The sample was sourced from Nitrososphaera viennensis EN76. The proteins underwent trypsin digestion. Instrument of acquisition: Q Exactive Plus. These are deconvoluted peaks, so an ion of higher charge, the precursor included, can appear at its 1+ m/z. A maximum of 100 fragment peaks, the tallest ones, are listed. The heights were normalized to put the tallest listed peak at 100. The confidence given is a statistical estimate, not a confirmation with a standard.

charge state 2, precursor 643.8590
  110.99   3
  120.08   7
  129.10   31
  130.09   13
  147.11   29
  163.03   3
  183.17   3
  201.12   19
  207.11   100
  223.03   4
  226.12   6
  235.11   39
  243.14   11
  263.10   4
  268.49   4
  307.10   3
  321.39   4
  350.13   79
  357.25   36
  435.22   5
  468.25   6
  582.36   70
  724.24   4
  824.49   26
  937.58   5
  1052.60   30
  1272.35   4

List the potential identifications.
SFDINKPGAPIK
Chance of being right: 99%
Close rivals: none found

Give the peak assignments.
y1 at 147.11, y3 at 357.25, y6 at 582.36, y8 at 824.49, y9 at 937.58, b2 at 235.11, b3 at 350.13, y1-H2O at 129.10, y1-NH3 at 130.09, a2 at 207.11, internal PGA at 226.12, internal NK at 243.14, internal FD at 263.10, Imm-F at 120.08

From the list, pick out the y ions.
y1, y3, y6, y8 and y9.

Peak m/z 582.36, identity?
The peak at m/z 582.36 is y6: the last 6 residues (PGAPIK), charge 1+.